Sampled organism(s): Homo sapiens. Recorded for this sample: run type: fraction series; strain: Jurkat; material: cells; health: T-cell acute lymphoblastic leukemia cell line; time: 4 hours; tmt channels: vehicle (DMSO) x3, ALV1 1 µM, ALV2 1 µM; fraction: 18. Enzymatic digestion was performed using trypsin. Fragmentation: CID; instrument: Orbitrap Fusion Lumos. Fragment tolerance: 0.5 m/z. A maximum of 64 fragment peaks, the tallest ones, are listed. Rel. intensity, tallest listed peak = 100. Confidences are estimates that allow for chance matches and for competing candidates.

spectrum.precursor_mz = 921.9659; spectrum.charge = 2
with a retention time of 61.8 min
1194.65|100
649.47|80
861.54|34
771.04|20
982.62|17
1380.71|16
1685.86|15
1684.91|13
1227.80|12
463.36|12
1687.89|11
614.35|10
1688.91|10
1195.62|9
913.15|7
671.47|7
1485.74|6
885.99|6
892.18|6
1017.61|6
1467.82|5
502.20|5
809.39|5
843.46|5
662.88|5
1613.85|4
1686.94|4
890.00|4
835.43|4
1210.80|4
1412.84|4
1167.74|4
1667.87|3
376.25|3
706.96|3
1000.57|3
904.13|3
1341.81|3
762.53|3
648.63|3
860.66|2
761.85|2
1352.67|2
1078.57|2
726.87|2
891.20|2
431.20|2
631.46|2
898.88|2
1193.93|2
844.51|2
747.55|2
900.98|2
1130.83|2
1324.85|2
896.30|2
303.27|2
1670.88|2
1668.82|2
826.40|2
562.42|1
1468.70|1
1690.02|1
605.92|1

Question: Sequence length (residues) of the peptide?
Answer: 14 residues.

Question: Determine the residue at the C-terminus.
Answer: K (lysine).

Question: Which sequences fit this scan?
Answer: [Acetyl]-MEQANPLRPDGESK[TMT6plex]
Posterior probability: 99%
Could also be: none

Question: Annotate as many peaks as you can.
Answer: 376.25 y1; 463.36 y2; 649.47 y4; 861.54 y6; 1017.61 y7; 1227.80 y9; 614.35 y9^2+; 1341.81 y10; 671.47 y10^2+; 1412.84 y11; 706.96 y11^2+; 771.04 y12^2+; 835.43 y13^2+; 431.20 b3; 502.20 b4; 826.40 b7; 982.62 b8; 1194.65 b10; 1380.71 b12; 1467.82 b13; 631.46 y4-H2O; 843.46 y6-H2O; 1000.57 y7-NH3; 1210.80 y9-NH3; 809.39 b7-NH3; 1352.67 a12; 913.15 precursor-H2O^2+; 1195.62 b10 isotope; 1468.70 b13 isotope

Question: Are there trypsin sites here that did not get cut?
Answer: Count: 0.

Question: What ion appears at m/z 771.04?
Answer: The peak at m/z 771.04 belongs to y12^2+, i.e. the last 12 residues (QANPLRPDGESK), charge 2+.

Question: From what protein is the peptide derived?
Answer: Centromere protein O (CENPO, Q9BU64), residues 1 to 14.